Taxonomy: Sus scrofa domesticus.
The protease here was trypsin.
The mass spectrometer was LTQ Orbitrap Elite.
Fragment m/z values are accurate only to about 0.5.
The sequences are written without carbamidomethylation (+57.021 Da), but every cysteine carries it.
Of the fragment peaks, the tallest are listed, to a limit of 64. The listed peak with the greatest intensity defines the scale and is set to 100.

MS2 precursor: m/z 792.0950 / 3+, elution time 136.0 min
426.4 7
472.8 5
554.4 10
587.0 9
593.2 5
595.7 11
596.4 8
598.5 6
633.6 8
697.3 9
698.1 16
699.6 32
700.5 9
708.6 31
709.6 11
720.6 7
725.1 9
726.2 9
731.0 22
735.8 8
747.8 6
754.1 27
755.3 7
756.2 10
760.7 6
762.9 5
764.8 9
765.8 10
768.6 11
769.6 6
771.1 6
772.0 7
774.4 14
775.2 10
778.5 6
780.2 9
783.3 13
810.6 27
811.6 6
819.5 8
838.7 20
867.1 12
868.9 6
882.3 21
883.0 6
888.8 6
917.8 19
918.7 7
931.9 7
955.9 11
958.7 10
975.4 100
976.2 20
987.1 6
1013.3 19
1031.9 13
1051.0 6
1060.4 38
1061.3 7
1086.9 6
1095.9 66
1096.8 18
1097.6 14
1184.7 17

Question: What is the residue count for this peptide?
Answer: Its length is 22 residues.

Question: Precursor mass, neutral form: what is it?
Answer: 2373.263 Da. Working: subtract the proton mass 1.00728 from the m/z, then multiply by 3.

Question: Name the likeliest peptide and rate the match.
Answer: ALAGIDTLLIQASYTQRPAESR (99%)

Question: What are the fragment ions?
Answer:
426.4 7 b5
472.8 5 y8(2+)
554.4 10 y9(2+)
587.0 9 unknown
593.2 5 unknown
595.7 11 unknown
596.4 8 unknown
598.5 6 unknown
633.6 8 y11(2+)
697.3 9 y12(2+) or y6-H2O
698.1 16 unknown
699.6 32 unknown
700.5 9 unknown
708.6 31 unknown
709.6 11 unknown
720.6 7 unknown
725.1 9 unknown
726.2 9 unknown
731.0 22 y20(3+)
735.8 8 unknown
747.8 6 unknown
754.1 27 y13(2+)
755.3 7 unknown
756.2 10 unknown
760.7 6 unknown
762.9 5 unknown
764.8 9 unknown
765.8 10 unknown
768.6 11 y21(3+)
769.6 6 unknown
771.1 6 unknown
772.0 7 unknown
774.4 14 unknown
775.2 10 unknown
778.5 6 unknown
780.2 9 unknown
783.3 13 unknown
810.6 27 y14(2+)
811.6 6 unknown
819.5 8 unknown
838.7 20 unknown
867.1 12 y15(2+)
868.9 6 unknown
882.3 21 unknown
883.0 6 unknown
888.8 6 unknown
917.8 19 y16(2+)
918.7 7 unknown
931.9 7 unknown
955.9 11 unknown
958.7 10 unknown
975.4 100 y17(2+)
976.2 20 unknown
987.1 6 unknown
1013.3 19 unknown
1031.9 13 y18(2+)
1051.0 6 unknown
1060.4 38 y19(2+)
1061.3 7 unknown
1086.9 6 unknown
1095.9 66 y20(2+)
1096.8 18 unknown
1097.6 14 unknown
1184.7 17 unknown

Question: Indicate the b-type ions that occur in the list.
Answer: b5.